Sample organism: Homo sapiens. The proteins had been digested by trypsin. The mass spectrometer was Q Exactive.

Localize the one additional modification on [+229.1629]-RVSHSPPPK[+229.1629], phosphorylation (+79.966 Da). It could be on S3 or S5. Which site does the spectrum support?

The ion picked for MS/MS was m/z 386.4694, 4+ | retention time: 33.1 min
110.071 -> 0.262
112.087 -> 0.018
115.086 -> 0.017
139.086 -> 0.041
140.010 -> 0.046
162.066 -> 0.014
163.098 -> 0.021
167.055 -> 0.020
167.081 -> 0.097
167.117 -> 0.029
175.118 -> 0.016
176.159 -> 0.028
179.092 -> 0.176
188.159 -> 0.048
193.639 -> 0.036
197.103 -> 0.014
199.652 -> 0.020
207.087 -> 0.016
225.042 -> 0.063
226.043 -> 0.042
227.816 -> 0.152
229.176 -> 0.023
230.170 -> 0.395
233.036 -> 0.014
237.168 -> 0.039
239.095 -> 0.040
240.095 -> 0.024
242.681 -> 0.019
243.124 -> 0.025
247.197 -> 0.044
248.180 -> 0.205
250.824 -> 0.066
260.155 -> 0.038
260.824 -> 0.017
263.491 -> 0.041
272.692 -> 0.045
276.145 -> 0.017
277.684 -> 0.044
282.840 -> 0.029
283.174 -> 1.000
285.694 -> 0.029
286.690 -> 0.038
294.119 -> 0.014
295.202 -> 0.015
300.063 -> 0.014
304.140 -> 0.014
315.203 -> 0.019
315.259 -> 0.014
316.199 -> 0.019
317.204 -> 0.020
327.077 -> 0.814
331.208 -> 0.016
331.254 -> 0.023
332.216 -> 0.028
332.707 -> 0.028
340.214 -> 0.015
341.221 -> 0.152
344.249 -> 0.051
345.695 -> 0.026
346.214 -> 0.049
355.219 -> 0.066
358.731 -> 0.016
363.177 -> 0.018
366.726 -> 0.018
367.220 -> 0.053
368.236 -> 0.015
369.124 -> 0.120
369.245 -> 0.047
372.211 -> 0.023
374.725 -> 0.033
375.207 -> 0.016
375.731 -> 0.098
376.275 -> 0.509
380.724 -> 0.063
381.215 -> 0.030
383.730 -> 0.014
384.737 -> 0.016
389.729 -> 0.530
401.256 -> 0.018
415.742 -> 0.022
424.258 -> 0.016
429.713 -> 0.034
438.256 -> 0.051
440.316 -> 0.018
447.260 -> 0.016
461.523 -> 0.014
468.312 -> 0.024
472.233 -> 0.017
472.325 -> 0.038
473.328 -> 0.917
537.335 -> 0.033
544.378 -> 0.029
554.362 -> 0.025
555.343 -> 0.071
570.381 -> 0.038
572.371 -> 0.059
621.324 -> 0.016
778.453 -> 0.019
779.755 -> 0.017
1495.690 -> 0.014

Compatible with b3^2 at 286.690, b4^2 at 355.219 and b3 at 572.371: S5. Not compatible: S3. The modification sits at S5, so the peptide is [+229.1629]-RVSHS[+79.9663]PPPK[+229.1629].

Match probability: 99%
Peak identities: 376.275 is y1, 473.328 is y2, 237.168 is y2^2, 570.381 is y3, 285.694 is y3^2, 193.639 is b1^2, 572.371 is b3, 286.690 is b3^2, 355.219 is b4^2, 468.312 is b2-NH3, 554.362 is b3-H2O, 555.343 is b3-NH3, 277.684 is b3-H2O^2, 346.214 is b4-H2O^2, 778.453 is b5-H3PO4, 389.729 is b5-H3PO4^2, 429.713 is b5-H2O^2, 438.256 is b6-H3PO4^2, 544.378 is a3, 110.071 is imm(H), 112.087 is imm(R-NH3), 230.170 is cleaved tag